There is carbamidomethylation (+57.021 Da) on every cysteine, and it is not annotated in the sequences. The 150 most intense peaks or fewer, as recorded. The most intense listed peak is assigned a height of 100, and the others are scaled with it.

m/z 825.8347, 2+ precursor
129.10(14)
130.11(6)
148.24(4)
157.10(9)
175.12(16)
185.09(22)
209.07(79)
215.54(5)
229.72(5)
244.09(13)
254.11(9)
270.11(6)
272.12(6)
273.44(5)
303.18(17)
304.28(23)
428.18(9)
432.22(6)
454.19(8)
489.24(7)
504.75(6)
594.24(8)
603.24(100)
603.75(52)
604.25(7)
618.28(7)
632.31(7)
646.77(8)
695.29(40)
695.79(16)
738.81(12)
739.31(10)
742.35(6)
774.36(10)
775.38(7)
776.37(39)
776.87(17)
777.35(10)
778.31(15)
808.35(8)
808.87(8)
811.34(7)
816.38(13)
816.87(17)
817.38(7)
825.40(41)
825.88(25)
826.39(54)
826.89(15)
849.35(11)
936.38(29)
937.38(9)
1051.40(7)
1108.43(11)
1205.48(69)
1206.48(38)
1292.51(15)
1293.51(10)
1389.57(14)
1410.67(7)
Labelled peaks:
| m/z | ion |
|---|---|
| 175.12 | y1 +R |
| 303.18 | y3 +AG |
| 432.22 | y4 +E |
| 489.24 | y5 +G |
| 618.28 | y6 +E |
| 778.31 | y7 +C |
| 849.35 | y8 +A |
| 936.38 | y9 +S |
| 1051.40 | y10 +D |
| 1108.43 | y11 +G |
| 1205.48 | y12 +P |
| 603.24 | y12^2 |
| 1292.51 | y13 +S |
| 1389.57 | y14 +P |
| 695.29 | y14^2 |
| 738.81 | y15^2 +S |
| 594.24 | y12-18^2 |
| 244.09 | b3-18 |
| 428.18 | b5-18 |
| 157.10 | internal SP-28 |
| 185.09 | internal SP |
| 254.11 | internal SSP-18 |
| 270.11 | internal PGD |
| 272.12 | internal SSP |
| 454.19 | internal PSPGD |
| 603.75 | y12^2 isotope |
| 604.25 | y12^2 2nd isotope |
| 695.79 | y14^2 isotope |
| 739.31 | y15^2 isotope |
| 937.38 | y9 isotope |
| 1206.48 | y12 isotope |
| 1293.51 | y13 isotope |
Possible sequences: {"SSSPSPGDSACEGEAGR": "secure"}
Calculated monoisotopic mass: 1649.6587 Da | Precursor error: -2.4 ppm | Share of listed intensity explained: 57% | Protein's organism: Toxoplasma gondii | Neutral mass: 1649.655 Da | Order not fixed by the main ion series: A15-G16

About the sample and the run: Derived from Toxoplasma gondii GT1. The study characterises Daughter Cell Scaffold proteins (DCS1, DCS2, PP2A-B2/DCS3) needed for cytokinetic abscission in Toxoplasma gondii tachyzoites. HA-tagged auxin-degradable strains and the parental Tir1 strain were used in anti-HA co-immunoprecipitations, with input and bound fractions analysed by mass spectrometry to find interacting partners. Sample details: material: tachyzoites. Protease: trypsin. Which instrument? Q Exactive.